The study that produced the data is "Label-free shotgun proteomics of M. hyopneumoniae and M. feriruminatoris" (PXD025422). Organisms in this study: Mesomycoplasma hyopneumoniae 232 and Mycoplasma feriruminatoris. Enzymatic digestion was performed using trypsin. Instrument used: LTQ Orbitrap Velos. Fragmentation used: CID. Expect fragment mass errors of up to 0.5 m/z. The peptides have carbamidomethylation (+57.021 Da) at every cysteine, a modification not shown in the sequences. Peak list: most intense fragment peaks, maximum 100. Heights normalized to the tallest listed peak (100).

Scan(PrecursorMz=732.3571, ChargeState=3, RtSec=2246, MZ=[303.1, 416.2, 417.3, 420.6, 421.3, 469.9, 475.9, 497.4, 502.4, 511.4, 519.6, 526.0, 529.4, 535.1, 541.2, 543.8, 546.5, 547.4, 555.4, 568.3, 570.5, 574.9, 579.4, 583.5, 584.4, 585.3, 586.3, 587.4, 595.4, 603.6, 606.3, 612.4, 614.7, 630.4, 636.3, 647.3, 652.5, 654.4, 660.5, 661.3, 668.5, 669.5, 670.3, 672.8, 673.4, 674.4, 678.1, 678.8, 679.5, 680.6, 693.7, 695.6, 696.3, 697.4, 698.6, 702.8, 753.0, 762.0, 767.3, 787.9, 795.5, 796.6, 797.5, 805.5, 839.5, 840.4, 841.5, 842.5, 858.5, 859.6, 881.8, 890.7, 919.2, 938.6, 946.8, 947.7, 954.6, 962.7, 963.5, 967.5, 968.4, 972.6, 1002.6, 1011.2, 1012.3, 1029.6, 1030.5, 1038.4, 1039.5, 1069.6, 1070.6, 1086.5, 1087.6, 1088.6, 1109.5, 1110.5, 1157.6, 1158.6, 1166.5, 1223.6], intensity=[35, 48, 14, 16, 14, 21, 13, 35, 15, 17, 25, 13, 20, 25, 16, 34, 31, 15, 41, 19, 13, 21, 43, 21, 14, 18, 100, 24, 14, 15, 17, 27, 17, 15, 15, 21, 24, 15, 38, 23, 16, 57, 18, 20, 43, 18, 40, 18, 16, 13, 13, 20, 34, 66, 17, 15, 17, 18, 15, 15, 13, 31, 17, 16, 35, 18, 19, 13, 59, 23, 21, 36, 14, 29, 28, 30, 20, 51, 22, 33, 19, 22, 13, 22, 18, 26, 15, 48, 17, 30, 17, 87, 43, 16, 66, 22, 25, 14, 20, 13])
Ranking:
- GN[+0.9840]VSSHQQQAAGGNQGSGLIQR	55%
- GNVSSHQQ[+0.9840]QAAGGNQGSGLIQR	20%
- GNVSSHQ[+0.9840]QQAAGGNQGSGLIQR	15%
Source protein: Uncharacterized protein (mhp493, Q600G2) | Protein positions: 1375-1396 | Observed mass: 2194.049 Da
Marked peaks (first sequence): {"303.1": "y2", "416.2": "y3", "417.3": "y3 isotope", "511.4": "y4-H2O", "529.4": "y4", "543.8": "y11++", "555.4": "b11++", "579.4": "y12++", "586.3": "y5", "587.4": "y5 isotope", "612.4": "b13++", "660.5": "b14-H2O++", "669.5": "b14++", "673.4": "y6", "674.4": "y6 isotope", "678.8": "y14++", "762.0": "b16++", "805.5": "b17++", "839.5": "b8", "840.4": "b8 isotope", "841.5": "y8-NH3", "842.5": "y8-NH3 isotope", "858.5": "y8", "859.6": "y8 isotope", "890.7": "b19++", "919.2": "y18++", "962.7": "y19++", "967.5": "b9", "968.4": "b9 isotope", "972.6": "y9", "1011.2": "b21++", "1029.6": "y10", "1030.5": "y10 isotope", "1038.4": "b10", "1039.5": "b10 isotope", "1069.6": "y21++", "1086.5": "y11", "1087.6": "y11 isotope", "1109.5": "b11", "1110.5": "b11 isotope", "1157.6": "y12", "1158.6": "y12 isotope", "1166.5": "b12", "1223.6": "b13"}